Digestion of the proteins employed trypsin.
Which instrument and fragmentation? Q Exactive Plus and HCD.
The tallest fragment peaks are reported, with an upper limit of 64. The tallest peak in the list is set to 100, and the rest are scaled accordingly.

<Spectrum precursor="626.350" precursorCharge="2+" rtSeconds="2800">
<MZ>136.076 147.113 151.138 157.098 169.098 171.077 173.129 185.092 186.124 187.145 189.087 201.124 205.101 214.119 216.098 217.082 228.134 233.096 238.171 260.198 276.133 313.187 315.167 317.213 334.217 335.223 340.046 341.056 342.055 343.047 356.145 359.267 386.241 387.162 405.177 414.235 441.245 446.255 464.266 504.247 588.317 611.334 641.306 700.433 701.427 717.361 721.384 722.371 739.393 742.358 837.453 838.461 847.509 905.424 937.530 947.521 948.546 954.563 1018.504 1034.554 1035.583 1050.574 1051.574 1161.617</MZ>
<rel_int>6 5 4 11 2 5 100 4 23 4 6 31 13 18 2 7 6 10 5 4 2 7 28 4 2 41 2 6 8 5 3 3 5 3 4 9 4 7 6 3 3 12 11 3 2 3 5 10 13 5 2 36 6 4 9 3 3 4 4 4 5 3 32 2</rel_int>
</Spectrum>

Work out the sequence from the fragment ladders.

The 2+ precursor ion, m/z 626.350, has neutral mass 1250.685 Da.

y series | from C-terminus | start H2O + H+ (19.018):
y1 151.138: +132.120 = K(+4.03)
y2 238.171: +87.033 = S
y3 335.223: +97.052 = P
y4 464.266: +129.043 = E
y5 611.334: +147.068 = F
y6 739.393: +128.059 = Q
y7 838.461: +99.068 = V
y8 937.530: +99.069 = V
y9 1051.574: +114.044 = N
Gap between the last y ion and the whole peptide (MH+): 200.12 = a gap consistent with L/I + S, or T + V

b fragments, read from the N-terminus, starting with one proton (1.007):
b2 201.124: +200.117 = a gap consistent with L/I + S, or T + V
b3 315.167: +114.043 = N
b4 414.235: +99.068 = V

Putting the steps together: <200.117>NVVQFEPSK[Label:2H(4)]. This is not a full sequence.

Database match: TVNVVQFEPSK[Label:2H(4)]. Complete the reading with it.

200.117 = TV (calculated 200.116)
Peptide mass: 1250.681 Da (calculated).

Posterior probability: 0.99
Matched peaks: 151.138 -> y1, 157.098 -> internal-PS-CO, 173.129 -> a2, 185.092 -> internal-PS, 186.124 -> internal-VN-CO, 201.124 -> b2, 214.119 -> internal-VN, 228.134 -> internal-VQ, 238.171 -> y2, 276.133 -> internal-QF, 313.187 -> internal-VNV, 315.167 -> b3, 317.213 -> y3-H2O, 335.223 -> y3, 386.241 -> a4, 405.177 -> internal-QFE, 414.235 -> b4, 441.245 -> internal-NVVQ, 446.255 -> y4-H2O, 464.266 -> y4, 504.247 -> internal-VQFE, 611.334 -> y5, 721.384 -> y6-H2O, 722.371 -> y6-NH3, 739.393 -> y6, 838.461 -> y7, 937.530 -> y8, 1034.554 -> y9-NH3, 1051.574 -> y9